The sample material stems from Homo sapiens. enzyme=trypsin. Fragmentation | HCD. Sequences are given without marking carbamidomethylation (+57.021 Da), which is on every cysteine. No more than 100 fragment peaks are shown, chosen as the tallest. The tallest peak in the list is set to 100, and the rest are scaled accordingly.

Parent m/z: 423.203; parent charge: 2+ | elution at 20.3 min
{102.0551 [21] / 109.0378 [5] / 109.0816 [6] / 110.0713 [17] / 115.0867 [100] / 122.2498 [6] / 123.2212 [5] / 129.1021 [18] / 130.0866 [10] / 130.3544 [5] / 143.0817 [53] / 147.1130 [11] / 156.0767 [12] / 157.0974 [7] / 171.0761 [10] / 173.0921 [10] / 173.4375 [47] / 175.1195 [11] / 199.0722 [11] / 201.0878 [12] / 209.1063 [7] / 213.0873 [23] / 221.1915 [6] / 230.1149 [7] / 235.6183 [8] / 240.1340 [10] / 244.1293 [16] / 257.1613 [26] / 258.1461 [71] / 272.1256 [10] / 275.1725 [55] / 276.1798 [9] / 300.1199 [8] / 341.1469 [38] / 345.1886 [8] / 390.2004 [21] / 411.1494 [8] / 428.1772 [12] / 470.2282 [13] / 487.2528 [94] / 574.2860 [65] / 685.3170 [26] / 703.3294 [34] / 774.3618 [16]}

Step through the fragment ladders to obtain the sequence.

The precursor is at m/z 423.203, its charge is 2+, and its neutral mass is 844.391 Da.

The y ladder begins at 19.018 (water plus a proton) and is read from the C-terminus:
y1 147.1130: +128.0952 = K
y2 275.1725: +128.0595 = Q
y3 390.2004: +115.0279 = D
y4 487.2528: +97.0524 = P
y5 574.2860: +87.0332 = S
y6 703.3294: +129.0434 = E
y7 774.3618: +71.0324 = A
MH+ minus the last y ion: 71.04 = A

Stepping through the b ions from the N-terminus, beginning from a proton (1.007):
b2 143.0817: +142.0744 = maybe A + A
b3 272.1256: +129.0439 = E

Spectrum assigned to AAESPDQK (calc. 844.393 Da).

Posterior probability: 99%
Identified fragments:
imm E: 102.0551
a2: 115.0867
y1-H2O: 129.1021
y1-NH3: 130.0866
b2: 143.0817
y1: 147.1130
int. AE-CO: 173.0921
int. AE: 201.0878
int. PD: 213.0873
y4-NH3++: 235.6183
y4++: 244.1293
y2-H2O: 257.1613
y2-NH3: 258.1461
b3: 272.1256
y2: 275.1725
int. SPD: 300.1199
b4-H2O: 341.1469
y3: 390.2004
int. SPDQ: 428.1772
y4-NH3: 470.2282
y4: 487.2528
y5: 574.2860
y6-H2O: 685.3170
y6: 703.3294
y7: 774.3618